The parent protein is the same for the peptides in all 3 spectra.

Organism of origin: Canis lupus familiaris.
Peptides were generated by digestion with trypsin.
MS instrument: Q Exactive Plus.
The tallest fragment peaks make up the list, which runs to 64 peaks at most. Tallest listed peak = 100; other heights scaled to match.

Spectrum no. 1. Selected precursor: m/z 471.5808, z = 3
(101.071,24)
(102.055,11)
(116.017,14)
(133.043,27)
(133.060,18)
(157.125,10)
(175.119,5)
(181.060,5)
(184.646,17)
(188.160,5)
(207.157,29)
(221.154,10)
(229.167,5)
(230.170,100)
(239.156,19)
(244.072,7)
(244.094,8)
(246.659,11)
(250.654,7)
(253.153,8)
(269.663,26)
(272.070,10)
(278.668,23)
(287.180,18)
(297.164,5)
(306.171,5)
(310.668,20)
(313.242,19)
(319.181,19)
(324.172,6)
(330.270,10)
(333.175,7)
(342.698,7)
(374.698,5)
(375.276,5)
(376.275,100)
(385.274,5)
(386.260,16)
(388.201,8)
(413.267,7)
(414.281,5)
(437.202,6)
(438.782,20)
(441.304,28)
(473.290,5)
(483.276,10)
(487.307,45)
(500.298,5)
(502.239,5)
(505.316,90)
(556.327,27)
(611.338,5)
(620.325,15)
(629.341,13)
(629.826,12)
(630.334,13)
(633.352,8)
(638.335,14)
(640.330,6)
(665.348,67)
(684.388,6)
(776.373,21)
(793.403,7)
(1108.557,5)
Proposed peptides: {"M[Oxidation]K[TMT6plex]DQC[Carbamidomethyl]EK[TMT6plex]": "high"}
Interpreted peaks:
* 101.071 = imm Q
* 102.055 = imm E
* 133.043 = imm C(cam)
* 230.170 = intact tag
* 253.153 = b2++
* 310.668 = b3++
* 324.172 = y3-H2O++
* 333.175 = y3++
* 374.698 = b4++
* 376.275 = y1
* 388.201 = y4-H2O++
* 441.304 = b2-CH4SO
* 487.307 = y2-H2O
* 505.316 = y2
* 556.327 = b3-CH4SO
* 620.325 = b3
* 633.352 = y6++
* 665.348 = y3
* 684.388 = b4-CH4SO
* 776.373 = y4-NH3
* 793.403 = y4

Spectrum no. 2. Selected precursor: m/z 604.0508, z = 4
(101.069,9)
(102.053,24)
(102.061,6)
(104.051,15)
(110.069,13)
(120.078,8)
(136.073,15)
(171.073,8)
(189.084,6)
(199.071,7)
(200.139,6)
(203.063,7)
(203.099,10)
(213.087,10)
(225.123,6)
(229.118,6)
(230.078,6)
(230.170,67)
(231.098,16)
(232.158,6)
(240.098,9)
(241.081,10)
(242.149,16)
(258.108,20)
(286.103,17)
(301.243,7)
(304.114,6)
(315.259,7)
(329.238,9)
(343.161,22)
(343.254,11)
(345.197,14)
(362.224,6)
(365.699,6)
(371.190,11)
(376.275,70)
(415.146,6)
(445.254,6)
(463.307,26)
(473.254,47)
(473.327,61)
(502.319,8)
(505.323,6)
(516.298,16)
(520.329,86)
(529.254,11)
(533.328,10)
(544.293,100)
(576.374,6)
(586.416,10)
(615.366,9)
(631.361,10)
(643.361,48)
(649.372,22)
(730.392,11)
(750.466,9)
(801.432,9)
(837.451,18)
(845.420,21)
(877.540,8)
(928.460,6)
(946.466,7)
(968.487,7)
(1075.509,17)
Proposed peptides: {"[TMT6plex]-DQAVSDTELQEMSTEGSK[TMT6plex]": "high"}
Interpreted peaks:
* 104.051 = imm M
* 213.087 = int. TE-H2O
* 230.170 = intact tag
* 231.098 = int. TE
* 232.158 = y2++
* 240.098 = int. QE-H2O
* 242.149 = int. LQ
* 258.108 = int. QE
* 286.103 = int. SDT-H2O
* 304.114 = int. SDT
* 345.197 = b1
* 371.190 = int. ELQ
* 376.275 = y1
* 463.307 = y2
* 473.254 = b2
* 502.319 = y3-H2O
* 516.298 = a3
* 520.329 = y3
* 544.293 = b3
* 615.366 = a4
* 631.361 = y4-H2O
* 643.361 = b4
* 649.372 = y4
* 730.392 = b5
* 837.451 = y6
* 845.420 = b6
* 928.460 = b7-H2O
* 946.466 = b7
* 968.487 = y7
* 1075.509 = b8

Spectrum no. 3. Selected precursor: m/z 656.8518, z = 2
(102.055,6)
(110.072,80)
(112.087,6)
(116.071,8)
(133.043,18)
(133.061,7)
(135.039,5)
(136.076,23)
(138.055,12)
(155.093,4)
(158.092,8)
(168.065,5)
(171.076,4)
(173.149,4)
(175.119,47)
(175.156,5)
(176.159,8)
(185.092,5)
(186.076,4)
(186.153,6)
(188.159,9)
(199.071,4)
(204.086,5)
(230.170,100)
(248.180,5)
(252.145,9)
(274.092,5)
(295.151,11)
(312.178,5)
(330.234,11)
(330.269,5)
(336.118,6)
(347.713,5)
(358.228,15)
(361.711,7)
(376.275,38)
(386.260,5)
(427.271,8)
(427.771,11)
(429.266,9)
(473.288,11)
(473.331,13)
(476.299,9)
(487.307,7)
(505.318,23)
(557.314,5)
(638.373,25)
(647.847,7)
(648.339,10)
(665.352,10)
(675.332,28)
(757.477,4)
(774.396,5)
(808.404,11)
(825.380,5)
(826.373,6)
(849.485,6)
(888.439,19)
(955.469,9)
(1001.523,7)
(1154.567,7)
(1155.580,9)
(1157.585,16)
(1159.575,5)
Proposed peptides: {"[TMT6plex]-QAMDVNLHR": "high"}
Interpreted peaks:
* 110.072 = imm H
* 112.087 = imm R-NH3
* 158.092 = y1-NH3
* 175.119 = y1
* 230.170 = intact tag
* 295.151 = y2-NH3
* 312.178 = y2
* 330.234 = a1
* 358.228 = b1
* 429.266 = b2
* 638.373 = y5
* 647.847 = p-H2O++
* 648.339 = p-NH3++
* 675.332 = b4
* 774.396 = b5
* 888.439 = b6
* 955.469 = y8
* 1001.523 = b7

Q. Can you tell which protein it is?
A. Clusterin (CLU, P25473).

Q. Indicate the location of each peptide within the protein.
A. DQAVSDTELQEMSTEGSK (23-40), QAMDVNLHR (255-263), MKDQCEK (294-300).

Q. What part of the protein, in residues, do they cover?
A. 8% (34 of 445 residues).